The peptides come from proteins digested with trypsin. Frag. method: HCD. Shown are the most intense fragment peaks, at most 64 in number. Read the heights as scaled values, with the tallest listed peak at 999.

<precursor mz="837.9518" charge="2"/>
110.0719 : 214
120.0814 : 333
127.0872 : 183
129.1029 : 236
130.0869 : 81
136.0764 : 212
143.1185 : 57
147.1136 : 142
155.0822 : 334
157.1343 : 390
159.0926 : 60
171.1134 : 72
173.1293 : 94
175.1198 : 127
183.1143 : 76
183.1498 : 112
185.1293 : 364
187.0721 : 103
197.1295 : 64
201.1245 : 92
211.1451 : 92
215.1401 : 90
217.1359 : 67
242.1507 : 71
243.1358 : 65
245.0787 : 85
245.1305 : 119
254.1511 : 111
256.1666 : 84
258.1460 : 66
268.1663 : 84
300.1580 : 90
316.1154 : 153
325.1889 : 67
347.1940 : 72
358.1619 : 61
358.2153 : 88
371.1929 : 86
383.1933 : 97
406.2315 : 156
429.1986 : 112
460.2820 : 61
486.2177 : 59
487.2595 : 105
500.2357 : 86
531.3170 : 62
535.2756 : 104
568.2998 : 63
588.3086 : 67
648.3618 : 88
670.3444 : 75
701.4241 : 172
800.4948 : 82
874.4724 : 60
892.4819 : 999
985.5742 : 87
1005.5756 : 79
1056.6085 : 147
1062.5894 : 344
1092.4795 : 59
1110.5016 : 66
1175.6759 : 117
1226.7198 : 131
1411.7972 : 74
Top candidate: ALADEIGIPFLETSAK
Estimated confidence: possible
Could also be: ALADELGIPFLETSAK [possible]
These differ only by I and L, which have the same mass.
Precursor neutral mass: 1673.889 Da
Peak assignments, assuming the first: 892.4819 is y(8) | 157.1343 is a(2) | 185.1293 is b(2) | 1062.5894 is y(10) | 120.0814 is imm F | 129.1029 is y(1)-H2O | 406.2315 is y(4) | 316.1154 is int(ADE) | 147.1136 is y(1) | 245.1305 is int(PF) | 1175.6759 is y(11) | 429.1986 is int(LADE) | 183.1498 is int(IP-CO) | 487.2595 is int(PFLE) | 535.2756 is y(5) | 187.0721 is int(AD) | 201.1245 is y(2)-NH3 | 211.1451 is int(IP) | 300.1580 is int(LAD) | 215.1401 is int(EI-CO) | 648.3618 is y(6) | 358.2153 is int(IPF) | 371.1929 is b(4) | 500.2357 is b(5) | 245.0787 is int(DE) | 256.1666 is b(3) | 268.1663 is int(GIP) | 130.0869 is y(1)-NH3 | 1005.5756 is y(9) | 670.3444 is b(7) | 171.1134 is int(IG) | 588.3086 is int(PFLET) | 217.1359 is int(PF-CO) | 243.1358 is int(EI) | 358.1619 is int(DEI) | 874.4724 is y(8)-H2O | 143.1185 is int(IG-CO)